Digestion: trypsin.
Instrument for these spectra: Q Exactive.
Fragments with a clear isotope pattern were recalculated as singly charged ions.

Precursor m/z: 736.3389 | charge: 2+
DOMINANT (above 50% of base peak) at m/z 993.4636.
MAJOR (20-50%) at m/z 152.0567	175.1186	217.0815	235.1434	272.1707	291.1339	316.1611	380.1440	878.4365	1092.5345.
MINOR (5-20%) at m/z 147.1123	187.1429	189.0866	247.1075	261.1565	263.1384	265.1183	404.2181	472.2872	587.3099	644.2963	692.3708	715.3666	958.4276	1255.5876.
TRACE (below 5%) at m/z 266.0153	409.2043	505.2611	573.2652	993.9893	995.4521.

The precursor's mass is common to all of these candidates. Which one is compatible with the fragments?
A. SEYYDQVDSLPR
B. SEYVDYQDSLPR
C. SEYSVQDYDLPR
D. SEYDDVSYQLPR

It is B, SEYVDYQDSLPR. Matched fragment ions of the b and y series: 8 for A, 11 for B, 6 for C and 6 for D.

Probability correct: 99%
Interpreted peaks: 175.1186 -> y1, 272.1707 -> y2, 472.2872 -> y4, 587.3099 -> y5, 715.3666 -> y6, 878.4365 -> y7, 993.4636 -> y8, 1092.5345 -> y9, 1255.5876 -> y10, 217.0815 -> b2, 380.1440 -> b3, 189.0866 -> a2, 235.1434 -> int. YV-CO, 263.1384 -> int. YV